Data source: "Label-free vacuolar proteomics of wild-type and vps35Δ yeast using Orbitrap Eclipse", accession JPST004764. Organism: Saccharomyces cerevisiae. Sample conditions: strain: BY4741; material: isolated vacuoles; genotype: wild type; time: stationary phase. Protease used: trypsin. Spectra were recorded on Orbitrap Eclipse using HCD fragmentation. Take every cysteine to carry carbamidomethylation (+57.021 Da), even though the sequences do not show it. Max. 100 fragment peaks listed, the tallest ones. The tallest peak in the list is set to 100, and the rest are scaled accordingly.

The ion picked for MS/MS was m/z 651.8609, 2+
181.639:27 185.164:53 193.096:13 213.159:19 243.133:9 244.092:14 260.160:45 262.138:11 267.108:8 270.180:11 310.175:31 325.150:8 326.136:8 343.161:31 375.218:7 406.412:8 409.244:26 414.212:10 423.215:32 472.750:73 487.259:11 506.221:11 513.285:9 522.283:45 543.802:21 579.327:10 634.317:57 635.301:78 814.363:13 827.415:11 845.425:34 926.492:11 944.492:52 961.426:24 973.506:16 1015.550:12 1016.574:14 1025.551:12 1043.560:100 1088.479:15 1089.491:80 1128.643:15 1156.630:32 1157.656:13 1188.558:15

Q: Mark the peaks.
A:
y2 260.16
b2 267.11
b7 845.43
b8 944.49
b8 2+ 472.75
b9 1043.56
b9 2+ 522.28
y2-NH3 243.13
b7-H2O 827.42
b7-H2O 2+ 414.21
b9-H2O 1025.55
VI-CO internal 185.16
VI internal 213.16

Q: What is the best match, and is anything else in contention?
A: EHRPPIDVVIQ
Probability: 0.99

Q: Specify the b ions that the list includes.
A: b2, b7, b8 and b9.

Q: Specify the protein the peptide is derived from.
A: Importin subunit alpha (SRP1, Q02821), residues 118 to 128.

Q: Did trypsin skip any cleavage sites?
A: No, none.